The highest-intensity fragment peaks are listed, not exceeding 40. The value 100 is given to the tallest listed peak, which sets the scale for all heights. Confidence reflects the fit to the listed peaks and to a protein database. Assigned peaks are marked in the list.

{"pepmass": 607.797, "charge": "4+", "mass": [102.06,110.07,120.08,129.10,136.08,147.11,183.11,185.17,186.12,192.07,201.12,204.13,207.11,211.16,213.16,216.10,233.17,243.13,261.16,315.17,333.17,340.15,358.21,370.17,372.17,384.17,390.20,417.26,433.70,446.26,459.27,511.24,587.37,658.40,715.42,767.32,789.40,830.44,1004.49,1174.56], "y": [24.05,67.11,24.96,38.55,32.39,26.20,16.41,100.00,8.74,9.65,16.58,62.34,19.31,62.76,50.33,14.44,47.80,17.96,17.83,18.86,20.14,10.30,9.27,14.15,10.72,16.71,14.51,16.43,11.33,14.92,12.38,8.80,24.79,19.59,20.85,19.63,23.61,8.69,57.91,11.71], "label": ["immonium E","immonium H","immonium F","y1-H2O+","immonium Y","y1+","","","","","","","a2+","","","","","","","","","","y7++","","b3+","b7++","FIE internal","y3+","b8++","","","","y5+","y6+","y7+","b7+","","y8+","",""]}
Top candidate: AYHSGNHVFIEVEDDGAGLNRK
Match confidence: 0.90
Could also be: nothing close
Elemental formula: C105H158N32O35
Matched intensity: 40%
Bond coverage: 9 of 21
Source protein: Chemotaxis protein CheA (cheA, P29072)
Organism: Bacillus subtilis
Stretches of unproven order: A1-H3, S4-H7, F9-D14, G18-L19, N20-R21

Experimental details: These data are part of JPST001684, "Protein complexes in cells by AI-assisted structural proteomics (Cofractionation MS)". Source organism: Bacillus subtilis subsp. subtilis str. 168. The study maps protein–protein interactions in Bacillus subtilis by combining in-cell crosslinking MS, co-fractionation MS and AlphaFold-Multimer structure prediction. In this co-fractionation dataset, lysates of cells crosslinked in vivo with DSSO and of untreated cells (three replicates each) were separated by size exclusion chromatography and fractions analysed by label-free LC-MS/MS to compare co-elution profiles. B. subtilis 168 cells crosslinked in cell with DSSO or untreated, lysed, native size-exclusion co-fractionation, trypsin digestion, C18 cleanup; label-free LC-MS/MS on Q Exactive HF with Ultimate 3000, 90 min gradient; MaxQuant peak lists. Conditions of this sample: strain: 168. Protease used: trypsin.